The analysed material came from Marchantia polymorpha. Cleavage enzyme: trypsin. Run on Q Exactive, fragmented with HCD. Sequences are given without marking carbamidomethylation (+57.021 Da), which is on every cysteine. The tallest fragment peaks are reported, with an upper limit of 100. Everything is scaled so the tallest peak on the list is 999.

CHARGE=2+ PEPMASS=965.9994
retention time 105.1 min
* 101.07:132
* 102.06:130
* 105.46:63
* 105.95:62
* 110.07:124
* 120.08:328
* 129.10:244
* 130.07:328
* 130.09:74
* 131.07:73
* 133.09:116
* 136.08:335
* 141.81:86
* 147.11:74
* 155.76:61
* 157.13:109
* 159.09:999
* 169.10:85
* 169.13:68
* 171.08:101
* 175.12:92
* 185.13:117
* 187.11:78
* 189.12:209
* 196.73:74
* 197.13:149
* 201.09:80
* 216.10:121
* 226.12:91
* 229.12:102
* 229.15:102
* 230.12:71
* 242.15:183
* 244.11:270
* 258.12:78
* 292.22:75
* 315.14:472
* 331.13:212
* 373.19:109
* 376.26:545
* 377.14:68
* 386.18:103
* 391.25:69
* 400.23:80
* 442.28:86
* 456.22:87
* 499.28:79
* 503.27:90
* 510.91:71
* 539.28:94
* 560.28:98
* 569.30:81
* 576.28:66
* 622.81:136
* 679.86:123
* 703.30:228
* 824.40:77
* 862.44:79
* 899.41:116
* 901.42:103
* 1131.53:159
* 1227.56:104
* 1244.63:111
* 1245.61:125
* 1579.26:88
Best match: TNDPAGFTIVDLLAWGALG (very likely)
PTMs: none; Molecular formula: C89H135N21O27; Error: +0.3 ppm; Share of listed intensity explained: 38%; Cleavages seen: 7 of 18; Cleavage: one end was not made by the enzyme; Residues the ladder does not order: T1-N2, P4-F7, T8-D11, L13-A14, W15-A17, L18-G19
Peak assignments: [(159.09, "immonium W"), (315.14, "AWG internal"), (120.08, "immonium F"), (703.30, "b7"), (331.13, "b3"), (189.12, "y2"), (242.15, "y3-H2O"), (1131.53, "b11"), (216.10, "b2"), (899.41, "b9-H2O"), (1244.63, "b12"), (373.19, "PAGF internal"), (386.18, "AWGA internal"), (226.12, "PAG internal"), (503.27, "y5")]